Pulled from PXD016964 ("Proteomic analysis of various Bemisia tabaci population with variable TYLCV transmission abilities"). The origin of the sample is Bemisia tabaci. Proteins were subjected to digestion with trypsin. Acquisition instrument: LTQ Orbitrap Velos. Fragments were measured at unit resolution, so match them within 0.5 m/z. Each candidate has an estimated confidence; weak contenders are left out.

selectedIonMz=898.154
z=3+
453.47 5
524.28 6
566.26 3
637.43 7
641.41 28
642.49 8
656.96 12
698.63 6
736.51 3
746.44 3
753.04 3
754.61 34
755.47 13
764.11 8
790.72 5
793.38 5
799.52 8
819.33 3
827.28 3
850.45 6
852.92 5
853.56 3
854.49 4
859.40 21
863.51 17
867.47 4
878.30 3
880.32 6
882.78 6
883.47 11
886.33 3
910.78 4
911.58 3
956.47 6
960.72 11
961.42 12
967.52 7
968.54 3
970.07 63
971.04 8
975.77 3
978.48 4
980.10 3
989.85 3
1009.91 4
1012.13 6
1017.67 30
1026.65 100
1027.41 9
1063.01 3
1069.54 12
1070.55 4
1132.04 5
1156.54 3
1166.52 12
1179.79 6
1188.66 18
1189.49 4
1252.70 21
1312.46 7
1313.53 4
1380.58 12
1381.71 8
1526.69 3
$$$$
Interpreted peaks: 641.41 = y6 | 754.61 = y7 +L | 853.56 = y8 +V | 967.52 = y10 +GG | 1166.52 = y12 +AQ | 1380.58 = y14 +TI | 989.85 = y20^2 | 956.47 = b8 | 1069.54 = b9 +L | 1156.54 = b10 +S | 656.96 = b12^2 +GV | 1526.69 = b14 +TI | 764.11 = b14^2 | 799.52 = b15^2 +A | 863.51 = b16^2 +Q | 970.07 = b19^2 +GGV | 1026.65 = b20^2 +L | 1132.04 = b22^2 +PN | 1188.66 = b23^2 +I | 1252.70 = b24^2 +Q | 736.51 = y7-H2O | 1017.67 = b20-H2O^2 | 961.42 = b19-NH3^2 or b19-H2O^2 | 642.49 = y6 13C | 755.47 = y7 13C | 968.54 = y10 13C | 1070.55 = b9 13C | 1381.71 = y14 13C
Candidate: NDEELNKLLSGVTIAQGGVLPNIQAV [near certain, 99%]
Mods: none
Theoretical neutral mass: 2691.4443 Da
Share of listed intensity explained: 70%
Cleavages seen: 14 of 25
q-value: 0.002
Species: Bemisia tabaci
Peptide ends: one end was not made by the enzyme